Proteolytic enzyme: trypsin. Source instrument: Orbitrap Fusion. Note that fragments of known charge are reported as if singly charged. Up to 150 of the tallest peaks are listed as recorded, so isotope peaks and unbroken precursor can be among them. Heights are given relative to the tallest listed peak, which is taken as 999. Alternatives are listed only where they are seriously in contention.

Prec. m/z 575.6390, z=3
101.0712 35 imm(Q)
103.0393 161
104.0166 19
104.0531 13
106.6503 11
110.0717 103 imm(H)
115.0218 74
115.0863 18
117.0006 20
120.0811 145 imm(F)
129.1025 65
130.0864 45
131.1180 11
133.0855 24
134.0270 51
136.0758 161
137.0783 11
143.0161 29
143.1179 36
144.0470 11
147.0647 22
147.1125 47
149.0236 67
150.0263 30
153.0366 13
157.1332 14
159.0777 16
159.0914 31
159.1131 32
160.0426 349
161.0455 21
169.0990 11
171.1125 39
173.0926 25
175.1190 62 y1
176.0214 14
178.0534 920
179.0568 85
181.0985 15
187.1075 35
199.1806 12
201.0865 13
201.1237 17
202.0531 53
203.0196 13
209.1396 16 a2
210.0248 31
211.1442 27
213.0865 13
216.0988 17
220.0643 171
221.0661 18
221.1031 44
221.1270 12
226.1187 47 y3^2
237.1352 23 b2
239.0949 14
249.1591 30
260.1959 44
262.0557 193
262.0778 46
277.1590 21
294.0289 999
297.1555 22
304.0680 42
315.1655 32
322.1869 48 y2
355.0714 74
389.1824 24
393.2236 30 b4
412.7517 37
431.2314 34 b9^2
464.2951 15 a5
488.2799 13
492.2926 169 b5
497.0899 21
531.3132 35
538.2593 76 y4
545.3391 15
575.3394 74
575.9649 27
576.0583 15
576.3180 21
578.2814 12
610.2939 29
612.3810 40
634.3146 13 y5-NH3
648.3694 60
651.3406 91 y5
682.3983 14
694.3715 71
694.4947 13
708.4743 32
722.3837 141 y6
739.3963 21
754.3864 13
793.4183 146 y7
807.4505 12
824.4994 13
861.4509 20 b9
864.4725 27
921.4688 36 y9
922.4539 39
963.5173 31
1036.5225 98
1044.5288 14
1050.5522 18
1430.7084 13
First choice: HVGVVPSQGAAALSEFR
P(correct): 99%
Molecular formula: C76H121N23O23 | Precursor mass error: -3.1 ppm | Intensity explained: 19% | Order taken from the database: H1-V2, G3-V4, P6-Q8